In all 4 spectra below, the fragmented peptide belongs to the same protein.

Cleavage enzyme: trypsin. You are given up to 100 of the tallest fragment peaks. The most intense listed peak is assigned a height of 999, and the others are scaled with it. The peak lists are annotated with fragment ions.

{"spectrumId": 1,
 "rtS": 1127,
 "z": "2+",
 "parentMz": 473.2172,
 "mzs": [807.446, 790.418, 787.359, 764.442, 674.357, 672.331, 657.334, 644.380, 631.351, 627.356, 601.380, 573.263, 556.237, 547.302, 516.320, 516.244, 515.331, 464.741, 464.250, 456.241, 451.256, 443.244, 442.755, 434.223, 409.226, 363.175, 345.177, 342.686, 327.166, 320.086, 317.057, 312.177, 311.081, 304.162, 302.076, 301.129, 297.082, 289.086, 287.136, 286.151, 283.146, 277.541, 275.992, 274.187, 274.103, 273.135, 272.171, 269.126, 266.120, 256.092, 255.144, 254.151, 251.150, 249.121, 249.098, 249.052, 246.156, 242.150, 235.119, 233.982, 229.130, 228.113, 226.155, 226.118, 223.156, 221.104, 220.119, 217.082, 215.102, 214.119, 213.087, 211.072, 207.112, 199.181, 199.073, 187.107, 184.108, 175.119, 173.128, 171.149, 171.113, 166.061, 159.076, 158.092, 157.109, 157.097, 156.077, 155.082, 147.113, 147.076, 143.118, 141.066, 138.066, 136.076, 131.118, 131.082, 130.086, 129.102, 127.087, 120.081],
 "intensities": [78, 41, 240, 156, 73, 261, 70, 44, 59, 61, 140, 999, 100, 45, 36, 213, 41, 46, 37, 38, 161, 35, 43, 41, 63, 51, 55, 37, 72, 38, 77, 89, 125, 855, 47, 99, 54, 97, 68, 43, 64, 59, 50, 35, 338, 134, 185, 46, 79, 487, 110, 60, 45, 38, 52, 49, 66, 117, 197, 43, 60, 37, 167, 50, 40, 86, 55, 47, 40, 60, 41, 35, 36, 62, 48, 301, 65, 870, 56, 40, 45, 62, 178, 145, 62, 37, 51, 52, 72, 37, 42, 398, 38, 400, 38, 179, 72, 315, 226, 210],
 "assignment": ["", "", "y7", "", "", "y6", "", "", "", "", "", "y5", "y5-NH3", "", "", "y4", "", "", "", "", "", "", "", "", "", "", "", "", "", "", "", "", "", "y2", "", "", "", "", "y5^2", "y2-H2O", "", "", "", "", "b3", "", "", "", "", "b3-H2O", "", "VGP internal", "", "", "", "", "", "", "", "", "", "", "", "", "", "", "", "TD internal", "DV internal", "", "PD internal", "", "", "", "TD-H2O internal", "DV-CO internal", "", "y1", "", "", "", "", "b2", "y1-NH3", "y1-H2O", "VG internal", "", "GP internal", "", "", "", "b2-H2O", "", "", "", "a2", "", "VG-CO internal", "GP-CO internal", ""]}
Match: GTDVGPDER (prob. 99%)

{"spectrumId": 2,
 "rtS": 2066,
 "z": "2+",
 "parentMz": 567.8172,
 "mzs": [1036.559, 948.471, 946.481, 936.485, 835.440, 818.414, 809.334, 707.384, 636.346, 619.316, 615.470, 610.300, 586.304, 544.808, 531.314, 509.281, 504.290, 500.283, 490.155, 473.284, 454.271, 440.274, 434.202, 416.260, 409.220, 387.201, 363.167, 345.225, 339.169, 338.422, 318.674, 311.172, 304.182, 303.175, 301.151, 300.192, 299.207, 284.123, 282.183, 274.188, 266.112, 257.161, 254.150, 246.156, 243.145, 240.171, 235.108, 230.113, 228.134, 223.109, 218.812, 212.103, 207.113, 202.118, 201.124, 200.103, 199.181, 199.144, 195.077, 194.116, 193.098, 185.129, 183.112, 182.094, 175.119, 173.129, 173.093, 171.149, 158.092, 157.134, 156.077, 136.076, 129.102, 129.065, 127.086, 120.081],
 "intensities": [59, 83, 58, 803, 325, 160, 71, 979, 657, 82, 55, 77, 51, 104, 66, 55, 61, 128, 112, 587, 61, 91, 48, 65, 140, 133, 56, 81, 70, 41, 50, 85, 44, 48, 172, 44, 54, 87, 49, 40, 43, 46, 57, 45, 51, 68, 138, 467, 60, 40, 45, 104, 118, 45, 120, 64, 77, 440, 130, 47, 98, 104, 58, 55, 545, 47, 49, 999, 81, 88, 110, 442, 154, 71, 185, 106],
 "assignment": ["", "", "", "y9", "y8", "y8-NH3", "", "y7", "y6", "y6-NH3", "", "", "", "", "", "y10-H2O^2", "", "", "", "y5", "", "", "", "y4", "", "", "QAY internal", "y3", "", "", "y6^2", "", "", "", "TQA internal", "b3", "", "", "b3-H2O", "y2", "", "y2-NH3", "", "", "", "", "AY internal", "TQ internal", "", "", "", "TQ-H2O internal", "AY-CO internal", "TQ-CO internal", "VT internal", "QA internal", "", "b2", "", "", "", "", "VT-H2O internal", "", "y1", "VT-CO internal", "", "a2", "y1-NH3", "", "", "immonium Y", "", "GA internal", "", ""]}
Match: VVTQAYGAAVR (prob. 99%)

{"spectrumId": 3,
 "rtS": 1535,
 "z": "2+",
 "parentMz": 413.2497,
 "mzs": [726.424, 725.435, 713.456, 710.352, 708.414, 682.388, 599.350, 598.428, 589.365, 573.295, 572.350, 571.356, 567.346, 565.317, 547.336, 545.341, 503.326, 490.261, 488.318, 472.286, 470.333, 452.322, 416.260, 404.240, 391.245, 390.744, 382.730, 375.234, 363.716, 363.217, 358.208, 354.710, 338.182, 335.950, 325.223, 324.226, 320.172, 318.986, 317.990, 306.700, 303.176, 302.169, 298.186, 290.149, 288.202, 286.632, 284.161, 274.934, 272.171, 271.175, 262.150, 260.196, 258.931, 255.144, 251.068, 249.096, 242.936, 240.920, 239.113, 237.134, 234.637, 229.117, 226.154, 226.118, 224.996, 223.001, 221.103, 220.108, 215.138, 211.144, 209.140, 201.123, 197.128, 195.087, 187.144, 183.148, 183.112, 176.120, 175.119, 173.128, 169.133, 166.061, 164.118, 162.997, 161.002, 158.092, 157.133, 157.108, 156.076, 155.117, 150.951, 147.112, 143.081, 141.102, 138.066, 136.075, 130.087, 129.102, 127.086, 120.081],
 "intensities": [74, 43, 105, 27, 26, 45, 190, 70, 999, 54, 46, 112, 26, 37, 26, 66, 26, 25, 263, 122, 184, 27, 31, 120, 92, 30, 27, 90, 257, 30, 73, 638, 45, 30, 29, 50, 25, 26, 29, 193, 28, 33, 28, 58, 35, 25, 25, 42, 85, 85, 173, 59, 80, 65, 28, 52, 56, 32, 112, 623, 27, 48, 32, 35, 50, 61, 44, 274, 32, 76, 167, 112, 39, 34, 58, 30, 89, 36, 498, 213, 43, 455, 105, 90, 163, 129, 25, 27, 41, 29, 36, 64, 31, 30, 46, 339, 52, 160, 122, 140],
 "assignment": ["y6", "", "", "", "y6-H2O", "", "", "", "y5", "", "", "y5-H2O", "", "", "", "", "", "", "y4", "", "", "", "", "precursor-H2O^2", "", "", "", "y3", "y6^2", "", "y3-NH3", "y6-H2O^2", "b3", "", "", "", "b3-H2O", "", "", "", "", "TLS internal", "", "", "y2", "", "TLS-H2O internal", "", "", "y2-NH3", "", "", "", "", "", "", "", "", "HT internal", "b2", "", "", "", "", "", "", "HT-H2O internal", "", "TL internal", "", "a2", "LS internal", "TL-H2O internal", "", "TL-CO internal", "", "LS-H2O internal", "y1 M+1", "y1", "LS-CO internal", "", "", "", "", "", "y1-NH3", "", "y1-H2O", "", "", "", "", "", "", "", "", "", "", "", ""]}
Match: VHTLSLR (prob. 99%)

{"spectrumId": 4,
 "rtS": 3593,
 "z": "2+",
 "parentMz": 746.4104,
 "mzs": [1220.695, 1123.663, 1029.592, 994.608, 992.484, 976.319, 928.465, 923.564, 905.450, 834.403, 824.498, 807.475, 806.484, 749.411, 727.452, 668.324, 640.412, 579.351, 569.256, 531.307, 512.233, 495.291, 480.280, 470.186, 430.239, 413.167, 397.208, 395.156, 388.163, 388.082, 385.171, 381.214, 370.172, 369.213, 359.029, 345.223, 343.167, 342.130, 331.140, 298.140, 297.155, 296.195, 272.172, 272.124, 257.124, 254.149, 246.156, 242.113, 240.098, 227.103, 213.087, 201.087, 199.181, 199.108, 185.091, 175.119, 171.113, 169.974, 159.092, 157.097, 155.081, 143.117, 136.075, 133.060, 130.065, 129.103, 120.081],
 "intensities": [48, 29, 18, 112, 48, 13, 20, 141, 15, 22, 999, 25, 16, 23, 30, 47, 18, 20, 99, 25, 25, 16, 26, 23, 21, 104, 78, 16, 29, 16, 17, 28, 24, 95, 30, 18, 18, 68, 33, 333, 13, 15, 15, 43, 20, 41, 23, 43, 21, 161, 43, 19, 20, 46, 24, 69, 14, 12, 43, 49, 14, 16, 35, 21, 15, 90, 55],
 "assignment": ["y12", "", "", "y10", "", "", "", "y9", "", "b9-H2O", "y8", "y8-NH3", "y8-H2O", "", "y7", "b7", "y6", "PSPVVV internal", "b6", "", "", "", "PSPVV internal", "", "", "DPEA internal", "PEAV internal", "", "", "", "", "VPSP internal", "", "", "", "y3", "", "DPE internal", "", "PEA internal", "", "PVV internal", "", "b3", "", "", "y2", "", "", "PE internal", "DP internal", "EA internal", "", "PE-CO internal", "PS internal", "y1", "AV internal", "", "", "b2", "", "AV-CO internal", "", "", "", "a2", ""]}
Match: GVDPEAVPSPVVVAR (prob. 99%)

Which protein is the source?
Protein transport protein Sec24C (PTSG_12763, F2UK84, Salpingoeca rosetta).

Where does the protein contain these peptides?
GVDPEAVPSPVVVAR (313-327), VVTQAYGAAVR (604-614), VHTLSLR (811-817), GTDVGPDER (908-916).

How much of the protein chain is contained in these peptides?
3% of the sequence (42 out of 1409 residues).